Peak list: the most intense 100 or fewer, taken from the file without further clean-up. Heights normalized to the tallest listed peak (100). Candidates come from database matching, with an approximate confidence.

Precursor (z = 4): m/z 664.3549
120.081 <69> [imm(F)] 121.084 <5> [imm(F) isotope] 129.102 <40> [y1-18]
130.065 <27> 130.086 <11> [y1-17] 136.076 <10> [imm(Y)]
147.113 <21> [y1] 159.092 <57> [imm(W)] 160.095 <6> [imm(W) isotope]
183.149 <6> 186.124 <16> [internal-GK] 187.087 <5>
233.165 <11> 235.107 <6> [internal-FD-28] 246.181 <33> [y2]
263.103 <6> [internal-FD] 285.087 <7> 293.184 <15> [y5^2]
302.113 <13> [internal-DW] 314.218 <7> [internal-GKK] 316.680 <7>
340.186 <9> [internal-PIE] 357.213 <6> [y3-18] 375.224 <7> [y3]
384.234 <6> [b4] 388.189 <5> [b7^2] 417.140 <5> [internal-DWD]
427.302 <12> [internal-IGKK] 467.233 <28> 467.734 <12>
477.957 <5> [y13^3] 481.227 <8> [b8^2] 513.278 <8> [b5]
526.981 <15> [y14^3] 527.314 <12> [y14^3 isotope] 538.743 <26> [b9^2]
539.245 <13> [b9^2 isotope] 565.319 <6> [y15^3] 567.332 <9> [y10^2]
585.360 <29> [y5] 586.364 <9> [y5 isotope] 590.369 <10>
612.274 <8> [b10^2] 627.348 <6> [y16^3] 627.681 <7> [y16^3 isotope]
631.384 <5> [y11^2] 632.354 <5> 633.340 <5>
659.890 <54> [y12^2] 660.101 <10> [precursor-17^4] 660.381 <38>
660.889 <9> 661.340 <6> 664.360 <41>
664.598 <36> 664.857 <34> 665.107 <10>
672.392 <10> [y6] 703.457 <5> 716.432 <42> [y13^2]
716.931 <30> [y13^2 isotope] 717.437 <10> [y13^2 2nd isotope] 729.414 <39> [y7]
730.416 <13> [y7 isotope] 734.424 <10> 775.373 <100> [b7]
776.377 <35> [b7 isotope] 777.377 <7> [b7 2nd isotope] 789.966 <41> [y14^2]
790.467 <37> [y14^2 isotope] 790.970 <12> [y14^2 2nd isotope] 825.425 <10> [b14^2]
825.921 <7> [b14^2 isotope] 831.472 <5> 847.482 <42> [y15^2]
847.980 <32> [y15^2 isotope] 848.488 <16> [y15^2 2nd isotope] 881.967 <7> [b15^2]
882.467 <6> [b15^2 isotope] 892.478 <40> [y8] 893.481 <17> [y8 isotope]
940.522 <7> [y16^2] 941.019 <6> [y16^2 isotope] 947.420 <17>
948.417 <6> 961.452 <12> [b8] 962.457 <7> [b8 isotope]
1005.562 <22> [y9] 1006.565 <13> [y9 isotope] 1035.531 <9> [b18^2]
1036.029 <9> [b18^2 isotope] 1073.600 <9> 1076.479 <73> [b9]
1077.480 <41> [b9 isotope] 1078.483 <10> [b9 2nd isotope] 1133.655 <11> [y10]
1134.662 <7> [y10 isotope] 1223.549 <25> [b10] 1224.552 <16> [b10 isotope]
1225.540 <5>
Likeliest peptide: GGIREFDWDFIGKKIYGSPIEVK, 99%
Precursor mass error: +0.0 ppm; Cleavages seen: 17 of 22; Organism: Akkermansia muciniphila; Observed mass: 2653.390 Da; Order not fixed by the main ion series: G1-R4, F6-D7, P19-I20

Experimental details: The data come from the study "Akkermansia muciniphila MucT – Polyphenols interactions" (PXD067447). Biological source: Akkermansia muciniphila ATCC BAA-835. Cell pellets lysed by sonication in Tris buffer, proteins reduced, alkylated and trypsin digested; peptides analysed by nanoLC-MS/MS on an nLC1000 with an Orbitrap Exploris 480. The sample: strain: MucT (ATCC BAA-835); material: cells; medium: basal medium; treatment: vehicle control; time: 12 h. Digestion protease: trypsin. Setup: Orbitrap Exploris 480, HCD.